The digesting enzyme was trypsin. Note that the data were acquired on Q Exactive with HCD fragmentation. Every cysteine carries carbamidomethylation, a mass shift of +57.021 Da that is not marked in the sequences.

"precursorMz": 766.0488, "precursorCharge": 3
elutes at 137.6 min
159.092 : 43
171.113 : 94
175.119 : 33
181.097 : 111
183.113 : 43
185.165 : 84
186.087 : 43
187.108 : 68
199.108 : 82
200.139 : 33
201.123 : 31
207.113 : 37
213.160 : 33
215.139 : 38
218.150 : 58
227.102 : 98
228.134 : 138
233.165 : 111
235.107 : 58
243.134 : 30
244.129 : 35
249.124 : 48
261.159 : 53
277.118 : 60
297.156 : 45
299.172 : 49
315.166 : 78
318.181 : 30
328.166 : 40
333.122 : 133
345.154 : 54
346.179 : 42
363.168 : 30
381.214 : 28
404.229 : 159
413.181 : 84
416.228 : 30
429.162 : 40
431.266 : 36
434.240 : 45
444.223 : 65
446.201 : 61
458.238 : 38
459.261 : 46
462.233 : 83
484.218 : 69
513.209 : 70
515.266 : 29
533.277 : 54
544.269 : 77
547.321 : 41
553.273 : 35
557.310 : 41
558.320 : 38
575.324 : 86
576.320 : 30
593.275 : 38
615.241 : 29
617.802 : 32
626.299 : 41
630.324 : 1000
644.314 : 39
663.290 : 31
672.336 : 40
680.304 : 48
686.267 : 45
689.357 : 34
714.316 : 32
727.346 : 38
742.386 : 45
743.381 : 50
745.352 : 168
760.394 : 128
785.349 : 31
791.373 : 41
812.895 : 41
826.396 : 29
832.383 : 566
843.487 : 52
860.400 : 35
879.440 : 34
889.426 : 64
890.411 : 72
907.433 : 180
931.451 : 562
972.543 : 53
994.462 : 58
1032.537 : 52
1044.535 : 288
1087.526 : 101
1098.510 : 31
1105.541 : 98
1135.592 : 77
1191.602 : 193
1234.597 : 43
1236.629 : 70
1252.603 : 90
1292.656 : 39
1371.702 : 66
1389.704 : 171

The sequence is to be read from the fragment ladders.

Precursor neutral mass is 2295.125 Da (m/z 766.0488, charge state 3+).

y ladder as read from the C-terminus, with water plus a proton (19.018) as the base:
y2 218.150: +199.132 = maybe A + K; order not shown
y3 404.229: +186.079 = W
y4 533.277: +129.048 = E
y5 630.324: +97.047 = P
y6 745.352: +115.028 = D
y7 832.383: +87.031 = S
y8 931.451: +99.068 = V
y9 1044.535: +113.084 = L/I
y10 1191.602: +147.067 = F
y11 1292.656: +101.054 = T
y12 1389.704: +97.048 = P
Whole peptide (MH+) minus the last y ion: 906.43 = a gap of unknown composition

b series, read from the N-terminus, beginning at a proton (1.007):
b(n) 228.134: +227.127 = maybe A + R, or L/I + N, or Q + V; order not shown
b(n) 315.166: +87.032 = S
b(n) 462.233: +147.067 = F
b(n) 575.324: +113.091 = L/I
b(n) 689.357: +114.033 = N
b(n) 760.394: +71.037 = A
b(n) 907.433: +147.039 = M(+15.99)
b(n) 1105.541: +198.108 = maybe P + T; order not shown
b(n) 1252.603: +147.062 = F

Together the steps give [227.127 Da]SFLNAM[+15.9949]PTFLVSDPEW[199.132 Da], with each open stretch written as its mass. L is written for L/I.

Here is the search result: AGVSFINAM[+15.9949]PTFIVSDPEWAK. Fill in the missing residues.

AGV weighs 227.127, for the gap of 227.127.
AK weighs 199.132, for the gap of 199.132.
The whole peptide comes to 2295.125 Da, against 2295.125 measured.

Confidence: firm
Fragment annotation: y(2) (218.150), y(3) (404.229), y(4) (533.277), y(5) (630.324), y(6) (745.352), y(7) (832.383), y(8) (931.451), y(9) (1044.535), y(10) (1191.602), y(11) (1292.656), y(12) (1389.704), b(3) (228.134), b(4) (315.166), b(5) (462.233), b(6) (575.324), b(7) (689.357), b(8) (760.394), b(9) (907.433), b(11) (1105.541), b(12) (1252.603), y(2)-NH3 (201.123), y(4)-H2O (515.266), y(6)-H2O (727.346), y(12)-H2O (1371.702), b(4)-H2O (297.156), b(5)-H2O (444.223), b(6)-H2O (557.310), b(7)-NH3 (672.336), b(8)-H2O (742.386), b(9)-H2O (889.426), b(9)-NH3 (890.411), b(11)-H2O (1087.526), b(12)-H2O (1234.597), a(3) (200.139), a(5) (434.240), a(6) (547.321), a(9) (879.440), internal PT-CO (171.113), internal PT-H2O (181.097), internal IV-CO (185.165), internal NA (186.087), internal VS (187.108), internal PT (199.108), internal SF-CO (207.113), internal IV (213.160), internal PE (227.102), internal FI-CO (233.165), internal SF (235.107), internal GVS (244.129), internal TF (249.124), internal FI (261.159), internal INA (299.172), internal NAM[+15.9949] (333.122), internal PEW (413.181), internal SDPE (429.162), internal PTFI (459.261), internal PEWA (484.218), imm(W) (159.092)